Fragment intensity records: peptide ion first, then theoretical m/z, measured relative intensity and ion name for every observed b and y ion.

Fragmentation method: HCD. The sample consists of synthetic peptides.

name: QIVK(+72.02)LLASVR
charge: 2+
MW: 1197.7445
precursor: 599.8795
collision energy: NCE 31
peak_mz,RelativeIntensity,label
175.119,49,y1
242.150,79,b2
274.187,7,y2
341.218,40,b3
361.219,33,y3
384.255,1,b6(2+)
429.774,16,y7(2+)
432.257,45,y4
541.334,4,b4
545.341,76,y5
658.425,73,y6
767.503,2,b6
858.541,83,y7
957.609,100,y8
1070.693,1,y9
END

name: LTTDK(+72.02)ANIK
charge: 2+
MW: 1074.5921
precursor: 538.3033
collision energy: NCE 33
peak_mz,RelativeIntensity,label
147.113,14,y1
215.139,26,b2
260.197,6,y2
323.200,3,y5(2+)
374.240,17,y3
380.714,3,y6(2+)
408.709,1,b7(2+)
431.237,7,y7(2+)
445.277,23,y4
481.761,3,y8(2+)
631.330,1,b5
645.393,34,y5
702.367,1,b6
760.420,41,y6
816.410,3,b7
861.468,100,y7
962.515,43,y8
END

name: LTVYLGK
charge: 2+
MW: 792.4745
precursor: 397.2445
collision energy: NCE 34
peak_mz,RelativeIntensity,label
147.113,21,y1
204.134,100,y2
215.139,16,b2
317.218,77,y3
477.271,2,b4
480.282,55,y4
579.350,27,y5
680.398,19,y6
END

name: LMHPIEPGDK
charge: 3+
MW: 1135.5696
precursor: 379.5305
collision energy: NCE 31
peak_mz,RelativeIntensity,label
147.113,100,y1
208.611,2,y4(2+)
262.140,81,y2
296.667,1,b5(2+)
319.161,3,y3
378.200,1,y7(2+)
382.191,3,b3
416.214,10,y4
438.226,1,b8(2+)
446.730,2,y8(2+)
479.243,1,b4
545.257,1,y5
592.328,3,b5
658.341,2,y6
721.370,1,b6
755.393,6,y7
875.444,1,b8
END

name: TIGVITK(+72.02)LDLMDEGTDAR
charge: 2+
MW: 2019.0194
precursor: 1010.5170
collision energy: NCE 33
peak_mz,RelativeIntensity,label
175.119,34,y1
215.139,39,b2
246.156,70,y2
272.160,59,b3
361.183,7,y3
371.229,51,b4
462.231,7,y4
519.252,22,y5
648.295,38,y6
763.322,22,y7
894.362,25,y8
1007.446,45,y9
1122.473,84,y10
1235.557,100,y11
1435.673,40,y12
1536.721,94,y13
1649.805,34,y14
END

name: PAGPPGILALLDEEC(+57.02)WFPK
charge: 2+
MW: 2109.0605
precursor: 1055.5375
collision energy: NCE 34
peak_mz,RelativeIntensity,label
147.113,20,y1
169.097,10,b2
226.119,29,b3
244.166,100,y2
323.171,23,b4
391.234,32,y3
420.224,6,b5
477.246,37,b6
577.313,10,y4
590.330,34,b7
703.414,17,b8
737.344,12,y5
774.451,13,b9
866.387,8,y6
887.535,12,b10
942.982,13,y16(2+)
995.429,12,y7
1000.619,5,b11
1110.456,14,y8
1115.646,6,b12
1223.540,18,y9
1336.624,16,y10
1373.731,5,b14
1407.661,20,y11
1520.745,23,y12
1533.762,3,b15
1690.851,5,y14
1787.904,12,y15
END

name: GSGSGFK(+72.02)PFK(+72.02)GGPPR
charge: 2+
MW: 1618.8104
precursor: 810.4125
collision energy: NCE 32
peak_mz,RelativeIntensity,label
145.061,4,b2
175.119,11,y1
202.082,1,b3
272.172,4,y2
346.136,2,b5
369.224,4,y3
426.246,4,y4
464.256,6,y8(2+)
483.267,21,y5
493.204,5,b6
564.314,8,y9(2+)
683.383,8,y6
693.320,3,b7
709.875,1,y12(2+)
738.386,1,y13(2+)
790.373,1,b8
830.452,6,y7
927.505,100,y8
1127.621,20,y9
1137.557,1,b10
1194.579,1,b11
1251.600,1,b12
1274.689,5,y10
1331.711,5,y11
1348.653,1,b13
1418.743,1,y12
END

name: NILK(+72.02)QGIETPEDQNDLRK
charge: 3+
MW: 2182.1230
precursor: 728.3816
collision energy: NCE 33
peak_mz,RelativeIntensity,label
147.113,10,y1
228.134,58,b2
303.214,5,y2
323.188,1,y5(2+)
341.218,22,b3
416.298,27,y3
444.730,2,y7(2+)
531.325,5,y4
541.334,8,b4
557.778,41,y9(2+)
608.302,16,y10(2+)
645.368,8,y5
669.393,2,b5
672.823,6,y11(2+)
726.414,3,b6
729.365,7,y12(2+)
757.876,16,y13(2+)
773.426,26,y6
821.905,8,y14(2+)
826.910,2,b14(2+)
839.499,1,b7
888.453,19,y7
921.963,14,y15(2+)
968.541,20,b8
978.505,11,y16(2+)
1017.496,10,y8
1114.549,100,y9
1215.596,28,y10
1344.639,30,y11
1457.723,5,y12
1514.745,19,y13
1642.803,6,y14
END

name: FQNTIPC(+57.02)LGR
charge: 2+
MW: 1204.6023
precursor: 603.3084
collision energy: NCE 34
peak_mz,RelativeIntensity,label
175.119,20,y1
232.140,3,y2
276.134,25,b2
301.658,3,y5(2+)
345.224,2,y3
390.177,4,b3
491.225,3,b4
505.255,2,y4
602.308,100,y5
701.362,2,b6
715.392,15,y6
816.440,19,y7
930.483,66,y8
1058.541,2,y9
END